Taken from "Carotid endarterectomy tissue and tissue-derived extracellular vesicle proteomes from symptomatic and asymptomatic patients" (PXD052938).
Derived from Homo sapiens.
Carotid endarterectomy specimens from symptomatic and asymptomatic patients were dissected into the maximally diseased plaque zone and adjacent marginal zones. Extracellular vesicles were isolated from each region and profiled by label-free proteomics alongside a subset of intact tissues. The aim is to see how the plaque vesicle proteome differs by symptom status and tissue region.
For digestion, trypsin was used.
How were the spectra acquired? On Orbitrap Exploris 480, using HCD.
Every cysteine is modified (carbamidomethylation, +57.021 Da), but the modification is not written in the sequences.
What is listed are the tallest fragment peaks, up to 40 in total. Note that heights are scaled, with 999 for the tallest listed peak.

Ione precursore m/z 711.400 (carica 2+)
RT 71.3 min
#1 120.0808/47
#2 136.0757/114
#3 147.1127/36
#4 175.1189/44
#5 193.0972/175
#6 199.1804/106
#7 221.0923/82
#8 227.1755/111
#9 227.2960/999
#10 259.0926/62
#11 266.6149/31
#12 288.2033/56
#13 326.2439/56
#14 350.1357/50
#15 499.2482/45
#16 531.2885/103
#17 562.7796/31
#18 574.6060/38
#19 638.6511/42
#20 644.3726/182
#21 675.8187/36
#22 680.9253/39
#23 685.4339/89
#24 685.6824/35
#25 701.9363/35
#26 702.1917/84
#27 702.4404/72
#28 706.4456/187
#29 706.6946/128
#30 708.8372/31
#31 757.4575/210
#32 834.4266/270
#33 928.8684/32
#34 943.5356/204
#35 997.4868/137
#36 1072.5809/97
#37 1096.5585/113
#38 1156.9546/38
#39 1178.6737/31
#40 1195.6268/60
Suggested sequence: LLVVYPWTQRF
Reliability: very high, 99%
Elemental formula: C71H104N16O15
Explained intensity: 26%
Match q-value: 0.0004
Measured neutral mass: 1420.785 Da
What each peak is: imm. F 120.0808 | imm. Y 136.0757 | a2 199.1804 | b2 227.1755 | b3 326.2439 | y7(2+) 499.2482 | b6 685.4339 | y6 834.4266 | y7 997.4868 | y8 1096.5585 | y9 1195.6268